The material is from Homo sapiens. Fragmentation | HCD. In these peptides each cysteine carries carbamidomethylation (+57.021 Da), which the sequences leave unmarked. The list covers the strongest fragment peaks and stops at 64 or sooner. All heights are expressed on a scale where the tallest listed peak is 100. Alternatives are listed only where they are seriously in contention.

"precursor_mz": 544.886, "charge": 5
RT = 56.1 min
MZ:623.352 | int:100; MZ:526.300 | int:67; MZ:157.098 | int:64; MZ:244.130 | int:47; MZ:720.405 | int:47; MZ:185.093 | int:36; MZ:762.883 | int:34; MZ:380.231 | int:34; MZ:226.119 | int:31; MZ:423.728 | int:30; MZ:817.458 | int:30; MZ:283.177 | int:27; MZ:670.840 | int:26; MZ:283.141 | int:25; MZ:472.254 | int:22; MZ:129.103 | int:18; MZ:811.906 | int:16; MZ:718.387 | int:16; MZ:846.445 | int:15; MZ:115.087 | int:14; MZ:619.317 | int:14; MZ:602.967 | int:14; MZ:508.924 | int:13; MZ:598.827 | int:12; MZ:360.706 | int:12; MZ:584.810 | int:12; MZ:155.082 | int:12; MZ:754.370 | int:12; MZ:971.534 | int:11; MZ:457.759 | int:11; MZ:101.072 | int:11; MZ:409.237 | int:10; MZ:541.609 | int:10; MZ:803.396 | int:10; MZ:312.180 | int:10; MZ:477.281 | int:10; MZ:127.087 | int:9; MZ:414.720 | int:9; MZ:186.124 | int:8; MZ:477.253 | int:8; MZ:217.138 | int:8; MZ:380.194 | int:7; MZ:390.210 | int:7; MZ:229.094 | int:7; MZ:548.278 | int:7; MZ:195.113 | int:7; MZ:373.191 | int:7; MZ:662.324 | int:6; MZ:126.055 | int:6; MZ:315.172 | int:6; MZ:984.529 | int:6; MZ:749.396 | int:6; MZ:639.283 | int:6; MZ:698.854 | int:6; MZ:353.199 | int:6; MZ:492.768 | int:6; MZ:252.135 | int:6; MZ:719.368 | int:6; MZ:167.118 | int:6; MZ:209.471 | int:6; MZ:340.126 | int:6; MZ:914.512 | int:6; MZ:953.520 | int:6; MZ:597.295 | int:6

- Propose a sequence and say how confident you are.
    SPPGKPQGPPPQGGNQPQGPPPPPGKPQ (near certain, 99%)

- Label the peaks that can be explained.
  101.072 Q immonium; 127.087 int(PG-CO); 155.082 int(PG); 157.098 a2; 167.118 int(PP-CO); 185.093 b2; 186.124 int(GK); 195.113 int(PP); 226.119 y2-H2O; 229.094 int(GGN); 244.130 y2; 252.135 int(PPG); 283.141 int(PQG); 283.177 int(PGK); 312.180 y6 2+; 360.706 y7 2+; 380.194 int(PQGP); 380.231 int(PPGK); 409.237 y8 2+; 414.720 b9-H2O 2+; 423.728 b9 2+; 457.759 y9 2+; 472.254 b10 2+; 477.281 int(PPGKP); 526.300 y5; 584.810 b12 2+; 598.827 y12 2+; 623.352 y6; 698.854 b15 2+; 720.405 y7; 749.396 b8; 754.370 b16-NH3 2+; 762.883 b16 2+; 817.458 y8; 846.445 b9; 914.512 y9; 971.534 y10

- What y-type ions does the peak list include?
  y2, y5, y6, y7, y8, y9, y10 and y12.

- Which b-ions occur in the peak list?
  b2, b8, b9, b10, b12, b15 and b16.